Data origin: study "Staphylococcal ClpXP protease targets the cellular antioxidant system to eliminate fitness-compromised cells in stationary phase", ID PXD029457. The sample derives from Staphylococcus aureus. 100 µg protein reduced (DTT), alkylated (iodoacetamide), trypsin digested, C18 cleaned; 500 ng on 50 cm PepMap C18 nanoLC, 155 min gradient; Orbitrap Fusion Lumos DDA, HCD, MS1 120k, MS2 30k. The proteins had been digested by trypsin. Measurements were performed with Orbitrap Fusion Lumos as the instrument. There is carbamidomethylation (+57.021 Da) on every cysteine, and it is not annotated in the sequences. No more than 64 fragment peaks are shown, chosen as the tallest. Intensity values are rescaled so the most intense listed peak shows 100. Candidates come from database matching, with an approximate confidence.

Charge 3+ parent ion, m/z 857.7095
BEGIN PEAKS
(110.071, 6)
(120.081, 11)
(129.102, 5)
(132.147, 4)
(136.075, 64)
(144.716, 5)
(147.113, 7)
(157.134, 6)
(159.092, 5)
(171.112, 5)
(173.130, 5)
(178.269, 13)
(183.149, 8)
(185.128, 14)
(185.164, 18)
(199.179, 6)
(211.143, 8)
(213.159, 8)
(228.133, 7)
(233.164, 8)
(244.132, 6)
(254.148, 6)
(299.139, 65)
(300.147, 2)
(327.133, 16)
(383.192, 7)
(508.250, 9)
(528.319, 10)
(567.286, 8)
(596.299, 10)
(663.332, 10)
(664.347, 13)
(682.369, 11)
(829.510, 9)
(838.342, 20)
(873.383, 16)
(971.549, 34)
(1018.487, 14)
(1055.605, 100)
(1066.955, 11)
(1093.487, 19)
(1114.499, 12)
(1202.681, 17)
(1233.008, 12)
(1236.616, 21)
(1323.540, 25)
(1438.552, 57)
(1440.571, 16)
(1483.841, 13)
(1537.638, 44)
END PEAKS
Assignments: H immonium at 110.07, F immonium at 120.08, Y immonium at 136.08, internal-LA-CO at 157.13, W immonium at 159.09, internal-LA at 185.13, a2 at 299.14, b2 at 327.13, y4 at 508.25, b10++ at 567.29, y6 at 873.38, y8 at 1093.49, y19-NH3++ at 1114.50, y10 at 1323.54, y11 at 1438.55, y12 at 1537.64
Proposed peptides:
1) YYITGDLAHVDDDGYFW(diox)FEGR, probability 40%
2) something unlisted, probability 60%
Precursor neutral mass: 2570.107 Da